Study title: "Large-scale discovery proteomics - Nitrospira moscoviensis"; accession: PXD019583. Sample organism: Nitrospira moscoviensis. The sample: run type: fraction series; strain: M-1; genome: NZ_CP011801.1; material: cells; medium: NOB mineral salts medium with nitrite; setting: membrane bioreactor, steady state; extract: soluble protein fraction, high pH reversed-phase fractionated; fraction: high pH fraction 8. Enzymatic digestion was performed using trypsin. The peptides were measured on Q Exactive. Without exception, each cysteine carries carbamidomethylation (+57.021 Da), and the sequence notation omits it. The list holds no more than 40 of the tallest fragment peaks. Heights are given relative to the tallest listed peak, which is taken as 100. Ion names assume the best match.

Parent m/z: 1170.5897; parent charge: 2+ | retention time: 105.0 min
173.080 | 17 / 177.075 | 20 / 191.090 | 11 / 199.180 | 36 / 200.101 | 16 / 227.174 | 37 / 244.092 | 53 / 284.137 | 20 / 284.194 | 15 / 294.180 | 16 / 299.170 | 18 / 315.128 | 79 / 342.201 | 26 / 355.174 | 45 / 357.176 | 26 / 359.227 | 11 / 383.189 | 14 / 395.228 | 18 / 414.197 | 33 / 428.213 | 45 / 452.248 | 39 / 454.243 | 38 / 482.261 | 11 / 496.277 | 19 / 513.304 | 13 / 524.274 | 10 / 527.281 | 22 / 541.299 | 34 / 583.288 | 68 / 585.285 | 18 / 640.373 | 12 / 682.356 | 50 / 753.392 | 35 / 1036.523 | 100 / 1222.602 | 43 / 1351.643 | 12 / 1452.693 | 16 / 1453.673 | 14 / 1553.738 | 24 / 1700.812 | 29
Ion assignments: 294.180 y(2); 395.228 y(3); 452.248 y(4); 583.288 y(5); 682.356 y(6); 753.392 y(7); 1036.523 y(9); 1222.602 y(10); 1351.643 y(11); 1452.693 y(12); 1553.738 y(13); 1700.812 y(14); 227.174 b(2); 342.201 b(3); 541.299 b(5); 524.274 b(5)-NH3; 199.180 a(2); 513.304 a(5); 200.101 int. QA; 244.092 int. DQ; 284.137 int. WP; 299.170 int. QAV; 315.128 int. DQA; 355.174 int. PWA; 357.176 int. LDQ; 414.197 int. DQAV; 428.213 int. LDQA; 454.243 int. PWAV; 585.285 int. PWAVM
Peptide call: LLDQAVFTTEWPWAVMGTFK
Probability correct: 99%
Modified residues: none
Elemental formula: C112H162N24O29S
Theoretical neutral mass: 2339.1660 Da
Matched intensity: 86%
Cleavages seen: 15 of 19
From protein: Glycine--tRNA ligase beta subunit (glyS, A0A0K2GG37)
Protein positions: 277-296
Organism: Nitrospira moscoviensis
Observed mass: 2339.165 Da